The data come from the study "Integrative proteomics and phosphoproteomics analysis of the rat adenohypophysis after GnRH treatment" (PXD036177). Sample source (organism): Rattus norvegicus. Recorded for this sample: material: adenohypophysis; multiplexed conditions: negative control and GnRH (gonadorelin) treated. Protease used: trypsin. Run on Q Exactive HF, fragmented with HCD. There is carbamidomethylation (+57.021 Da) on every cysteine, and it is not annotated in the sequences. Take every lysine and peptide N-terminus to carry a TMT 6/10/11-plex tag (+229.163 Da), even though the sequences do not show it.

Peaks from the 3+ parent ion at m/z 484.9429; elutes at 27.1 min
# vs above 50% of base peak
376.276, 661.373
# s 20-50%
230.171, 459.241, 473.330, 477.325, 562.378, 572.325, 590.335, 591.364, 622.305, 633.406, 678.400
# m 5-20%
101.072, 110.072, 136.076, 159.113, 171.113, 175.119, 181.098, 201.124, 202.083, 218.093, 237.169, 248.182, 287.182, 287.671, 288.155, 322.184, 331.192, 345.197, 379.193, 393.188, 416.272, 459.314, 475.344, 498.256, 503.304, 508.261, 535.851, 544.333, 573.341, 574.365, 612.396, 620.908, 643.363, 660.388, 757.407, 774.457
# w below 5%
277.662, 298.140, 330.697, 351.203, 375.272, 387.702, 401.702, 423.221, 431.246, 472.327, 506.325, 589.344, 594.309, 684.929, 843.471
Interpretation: DYNPTASVK
Estimated probability: 0.99
Mods: only the fixed ones | Calculated monoisotopic mass: 1451.8026 Da | Mass error: +2.9 ppm | Backbone bonds with an ion: 6 of 8 | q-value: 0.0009 | Organism: Rattus norvegicus | Measured neutral mass: 1451.807 Da
Ions assigned: 136.08 [immonium Y]; 230.17 [tag ion]; 345.20 [b1]; 376.28 [y1]; 475.34 [y2]; 508.26 [b2]; 562.38 [y3]; 594.31 [a3]; 622.31 [b3]